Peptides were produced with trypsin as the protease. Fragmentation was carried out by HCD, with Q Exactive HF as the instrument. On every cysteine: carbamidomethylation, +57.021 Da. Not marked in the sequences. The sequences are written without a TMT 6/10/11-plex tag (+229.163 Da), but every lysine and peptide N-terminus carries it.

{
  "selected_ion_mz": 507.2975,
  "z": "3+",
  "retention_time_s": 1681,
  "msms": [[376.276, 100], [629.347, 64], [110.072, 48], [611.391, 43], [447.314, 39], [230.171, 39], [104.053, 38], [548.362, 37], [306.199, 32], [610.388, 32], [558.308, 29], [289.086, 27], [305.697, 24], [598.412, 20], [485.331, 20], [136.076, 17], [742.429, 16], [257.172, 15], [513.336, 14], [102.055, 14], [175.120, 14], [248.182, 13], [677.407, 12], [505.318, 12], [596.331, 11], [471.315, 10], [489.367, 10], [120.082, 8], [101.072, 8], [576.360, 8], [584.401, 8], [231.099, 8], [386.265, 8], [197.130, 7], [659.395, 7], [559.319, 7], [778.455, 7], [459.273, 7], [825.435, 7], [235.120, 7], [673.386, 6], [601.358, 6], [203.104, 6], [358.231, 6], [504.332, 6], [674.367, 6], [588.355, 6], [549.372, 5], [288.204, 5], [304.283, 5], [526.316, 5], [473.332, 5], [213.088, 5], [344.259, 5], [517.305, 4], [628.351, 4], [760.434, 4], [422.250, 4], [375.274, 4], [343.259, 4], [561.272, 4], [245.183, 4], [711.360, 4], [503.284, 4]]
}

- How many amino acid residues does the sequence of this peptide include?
  Peptide length = 11 residues.

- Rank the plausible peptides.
  #1 GEAAALTETAK - 99%

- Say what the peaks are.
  {"y1": 376.28, "b5": 629.35, "y2": 447.31, "whole tag": 230.17, "y3": 548.36, "b4": 558.31, "b6": 742.43, "E immonium": 102.06, "y4": 677.41, "y4-H2O": 659.40, "y5": 778.46, "a3": 459.27, "y8^2+": 517.31, "y5-H2O": 760.43}

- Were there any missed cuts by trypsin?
  Zero missed sites.

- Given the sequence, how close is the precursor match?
  Error in ppm: +3.1 (calculated m/z 507.2959).